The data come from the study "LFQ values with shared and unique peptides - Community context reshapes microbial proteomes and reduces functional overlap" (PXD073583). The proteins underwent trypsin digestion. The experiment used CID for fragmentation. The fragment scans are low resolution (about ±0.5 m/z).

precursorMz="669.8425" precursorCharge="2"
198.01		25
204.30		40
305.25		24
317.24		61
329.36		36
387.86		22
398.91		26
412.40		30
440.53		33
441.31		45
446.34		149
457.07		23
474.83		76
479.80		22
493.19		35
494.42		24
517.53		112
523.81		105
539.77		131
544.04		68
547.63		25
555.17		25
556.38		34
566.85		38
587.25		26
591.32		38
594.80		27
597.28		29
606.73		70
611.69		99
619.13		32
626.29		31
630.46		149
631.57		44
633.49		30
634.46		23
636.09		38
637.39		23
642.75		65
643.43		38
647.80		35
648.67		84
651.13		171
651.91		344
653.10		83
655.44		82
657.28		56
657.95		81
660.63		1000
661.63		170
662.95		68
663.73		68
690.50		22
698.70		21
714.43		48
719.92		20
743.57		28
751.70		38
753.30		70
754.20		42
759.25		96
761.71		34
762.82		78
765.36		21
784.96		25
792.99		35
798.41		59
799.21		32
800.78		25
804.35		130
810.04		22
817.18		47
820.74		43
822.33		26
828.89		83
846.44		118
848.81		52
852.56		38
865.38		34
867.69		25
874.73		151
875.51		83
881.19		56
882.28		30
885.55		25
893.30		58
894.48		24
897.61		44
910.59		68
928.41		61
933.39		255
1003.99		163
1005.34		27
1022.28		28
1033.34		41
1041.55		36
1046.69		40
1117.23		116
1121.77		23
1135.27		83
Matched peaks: y3 at 317.24, y4 at 446.34, b4 at 493.19, y5 at 517.53, y10 2+ at 523.81, y6 at 630.46, y6 iso1 at 631.57, precursor-H2O 2+ at 660.63, y7 at 759.25, b7-H2O at 804.35, b7 at 822.33, y8 at 846.44, b8 at 893.30, b8 iso1 at 894.48, y9 at 933.39, y10 at 1046.69
Assignment: EYLSSELAELGK, near certain, 99%
Modifications: none
Error: -0.8 ppm
Share of listed intensity explained: 35%
Bonds covered: 8 of 11
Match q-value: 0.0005
Protein: DUF3160 domain-containing protein (SAMN02745229_03167, A0A1M6BJ46)
Residues: 181-192
Precursor neutral mass: 1337.670 Da
Stretches of unproven order: E1-Y2, L10-K12